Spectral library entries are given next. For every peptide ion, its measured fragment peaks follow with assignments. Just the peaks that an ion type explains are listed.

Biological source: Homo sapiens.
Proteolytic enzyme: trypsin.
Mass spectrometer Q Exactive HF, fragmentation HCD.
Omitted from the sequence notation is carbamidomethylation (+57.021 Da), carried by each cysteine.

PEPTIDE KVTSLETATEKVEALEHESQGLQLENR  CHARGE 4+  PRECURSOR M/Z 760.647
228.1711	29	b2
289.1603	31	y2
531.2849	41	y4
659.3475	62	y5
666.0105	31	b18(3+)
756.1340	41	p-H2O(4+)
756.3860	75	p-NH3(4+)
756.6404	61	p-NH3(4+) iso1
829.4537	70	y7
875.4448	29	y23(3+)
876.9348	53	y15(2+)
926.4659	47	y16(2+)
938.1364	87	y25(3+)
957.4974	36	y8
971.1635	34	y26(3+)
1044.5493	100	y9
1055.0127	25	y18(2+)
1060.5436	31	b10
1105.5533	56	y19(2+)
1173.5865	30	y10
1191.6006	44	y21(2+)
How sure: 0.99

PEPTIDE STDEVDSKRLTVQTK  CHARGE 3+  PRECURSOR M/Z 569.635
129.1026	32	y1-H2O
147.1128	10	y1
161.0923	30	a2
171.0770	11	b2-H2O
189.0879	25	b2
245.0770	17	int. DE
248.1609	9	y2
286.1019	8	b3-H2O
304.1136	8	b3
358.2088	7	y3-H2O
530.8320	15	y9(2+)
540.6260	13	y14(3+)
588.3410	24	y10(2+)
637.8712	33	y11(2+)
702.3969	26	y12(2+)
702.8995	37	y12(2+) iso1
750.9089	10	y13-H2O(2+)
751.3947	9	y13-NH3(2+)
759.9102	100	y13(2+)
How sure: 0.99